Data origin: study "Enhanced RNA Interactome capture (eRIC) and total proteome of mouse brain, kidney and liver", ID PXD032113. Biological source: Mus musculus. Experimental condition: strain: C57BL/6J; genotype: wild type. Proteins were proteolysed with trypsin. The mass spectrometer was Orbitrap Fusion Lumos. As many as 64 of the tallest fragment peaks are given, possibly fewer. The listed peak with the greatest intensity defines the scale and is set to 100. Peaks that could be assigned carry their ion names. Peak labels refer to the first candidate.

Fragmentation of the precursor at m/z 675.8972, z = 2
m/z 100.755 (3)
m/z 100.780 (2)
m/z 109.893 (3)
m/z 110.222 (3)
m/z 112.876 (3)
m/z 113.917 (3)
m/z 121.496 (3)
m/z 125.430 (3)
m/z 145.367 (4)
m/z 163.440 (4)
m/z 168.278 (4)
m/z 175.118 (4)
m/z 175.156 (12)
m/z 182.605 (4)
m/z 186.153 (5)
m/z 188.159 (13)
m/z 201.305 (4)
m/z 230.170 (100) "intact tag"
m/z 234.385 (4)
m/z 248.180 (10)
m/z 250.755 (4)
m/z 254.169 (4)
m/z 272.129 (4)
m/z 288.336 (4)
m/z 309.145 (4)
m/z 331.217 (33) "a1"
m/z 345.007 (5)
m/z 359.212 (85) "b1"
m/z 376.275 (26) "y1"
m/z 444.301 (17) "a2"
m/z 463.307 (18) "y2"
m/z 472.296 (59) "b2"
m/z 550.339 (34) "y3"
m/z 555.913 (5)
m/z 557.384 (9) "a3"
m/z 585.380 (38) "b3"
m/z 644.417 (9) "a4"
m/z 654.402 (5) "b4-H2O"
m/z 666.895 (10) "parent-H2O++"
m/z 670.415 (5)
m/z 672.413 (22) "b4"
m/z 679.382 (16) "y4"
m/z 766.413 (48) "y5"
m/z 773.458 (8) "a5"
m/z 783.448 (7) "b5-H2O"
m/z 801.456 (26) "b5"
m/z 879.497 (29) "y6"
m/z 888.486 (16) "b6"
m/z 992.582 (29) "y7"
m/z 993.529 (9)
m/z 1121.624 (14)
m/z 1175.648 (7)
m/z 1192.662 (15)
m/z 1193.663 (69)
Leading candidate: [+229.1629]-ELLSESSK[+229.1629] 0.99
PTMs: a TMT 6/10/11-plex tag on the N-terminus and a TMT 6/10/11-plex tag on K8; Precursor error: -0.7 ppm; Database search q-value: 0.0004; From protein: Microtubule-actin cross-linking factor 1, isoforms 1/2/3/4 (Macf1, Q9QXZ0); Organism: Mus musculus; Observed mass: 1349.780 Da